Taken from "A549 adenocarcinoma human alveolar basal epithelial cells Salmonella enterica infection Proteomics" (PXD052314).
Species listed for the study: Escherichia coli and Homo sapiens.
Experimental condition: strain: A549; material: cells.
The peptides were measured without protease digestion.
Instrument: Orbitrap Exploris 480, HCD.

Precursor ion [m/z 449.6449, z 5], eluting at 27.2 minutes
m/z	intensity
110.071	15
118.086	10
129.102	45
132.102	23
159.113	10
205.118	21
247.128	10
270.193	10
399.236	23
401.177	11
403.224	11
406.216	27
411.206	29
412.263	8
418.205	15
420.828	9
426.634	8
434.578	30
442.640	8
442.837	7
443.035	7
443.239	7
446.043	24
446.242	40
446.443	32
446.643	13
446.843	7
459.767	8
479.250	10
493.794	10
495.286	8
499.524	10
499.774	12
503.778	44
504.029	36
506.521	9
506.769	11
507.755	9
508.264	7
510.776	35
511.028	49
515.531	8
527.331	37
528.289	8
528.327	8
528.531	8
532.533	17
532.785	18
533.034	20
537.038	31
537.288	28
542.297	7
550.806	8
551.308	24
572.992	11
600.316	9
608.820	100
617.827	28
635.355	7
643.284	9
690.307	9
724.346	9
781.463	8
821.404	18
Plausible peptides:
1. DREQGGKDKLQAHGIRLHSV	highly likely
Formula: C94H158N34O30; Calculated monoisotopic mass: 2243.1883 Da; Explained intensity: 19%; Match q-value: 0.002; From protein: Uridine 5'-monophosphate synthase (UMPS, P11172); Residues: 154-173; Stretches of unproven order: D1-E3, Q4-G6, K7-K9, L10-Q11, G14-H18
Fragment matches: y1+ +V 118.086; y2+ +S 205.118; y7+ 781.463; y8++ +H 459.767; y9++ +A 495.286; b3+ +DRE 401.177; b6+ +QGG 643.284; b9++ +KDK 507.755; y10-NH3++ 550.806; p-H2O^5 446.043; p-NH3^5 446.242; immonium H 110.071; p-NH3^5 isotope 446.443; p-NH3^5 2nd isotope 446.643; p-NH3^5 3rd isotope 446.843